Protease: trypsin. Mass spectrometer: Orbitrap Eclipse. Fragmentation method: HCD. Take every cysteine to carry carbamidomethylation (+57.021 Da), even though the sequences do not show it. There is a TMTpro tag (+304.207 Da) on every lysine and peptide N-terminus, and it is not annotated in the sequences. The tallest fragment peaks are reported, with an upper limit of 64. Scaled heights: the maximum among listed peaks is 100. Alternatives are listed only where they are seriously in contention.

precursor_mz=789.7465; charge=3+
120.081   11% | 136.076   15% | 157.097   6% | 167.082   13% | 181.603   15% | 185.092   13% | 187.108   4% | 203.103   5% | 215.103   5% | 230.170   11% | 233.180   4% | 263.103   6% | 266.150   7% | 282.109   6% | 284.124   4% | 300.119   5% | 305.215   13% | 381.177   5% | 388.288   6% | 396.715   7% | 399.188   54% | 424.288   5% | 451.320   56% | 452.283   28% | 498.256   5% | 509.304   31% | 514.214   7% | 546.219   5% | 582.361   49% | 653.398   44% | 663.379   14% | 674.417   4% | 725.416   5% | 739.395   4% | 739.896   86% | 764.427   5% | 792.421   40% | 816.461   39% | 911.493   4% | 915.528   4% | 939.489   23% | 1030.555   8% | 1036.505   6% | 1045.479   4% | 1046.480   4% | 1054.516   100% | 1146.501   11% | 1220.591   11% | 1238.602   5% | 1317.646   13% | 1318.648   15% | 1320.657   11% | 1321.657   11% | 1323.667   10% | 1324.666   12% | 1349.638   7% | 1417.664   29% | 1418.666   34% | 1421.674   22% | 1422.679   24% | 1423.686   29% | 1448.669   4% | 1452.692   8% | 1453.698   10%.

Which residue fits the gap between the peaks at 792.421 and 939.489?
Subtraction gives 147.068, which matches the residue mass of phenylalanine (F) (147.068).

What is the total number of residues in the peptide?
Its length is 16 residues.

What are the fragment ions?
120.081 [immonium F]; 136.076 [immonium Y]; 157.097 [int. PS-CO]; 167.082 [int. PS-H2O]; 185.092 [int. PS]; 187.108 [int. SV]; 215.103 [int. VD]; 263.103 [int. FD]; 282.109 [int. DPS-H2O]; 284.124 [int. PGE]; 300.119 [int. DPS]; 305.215 [cleaved tag]; 399.188 [int. DPSV]; 424.288 [a1]; 451.320 [y1]; 452.283 [b1]; 498.256 [int. PSVDV]; 509.304 [b2]; 546.219 [int. PGEFD]; 582.361 [y2]; 653.398 [y3]; 663.379 [b4]; 764.427 [a5]; 792.421 [b5]; 816.461 [y4]; 911.493 [a6]; 915.528 [y5]; 939.489 [b6]; 1030.555 [y6]; 1036.505 [b7-H2O]; 1054.516 [b7]; 1220.591 [b9-H2O]; 1238.602 [b9]; 1452.692 [b11]; 1453.698 [b11 13C]

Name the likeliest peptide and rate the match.
FGPGEFDPSVDVYAMK (0.99)

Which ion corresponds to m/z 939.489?
Ion: b6. m/z: 939.489. Corresponds to the first 6 residues (FGPGEF), charge 1+.

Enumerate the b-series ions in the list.
b1, b2, b4, b5, b6, b7, b9 and b11.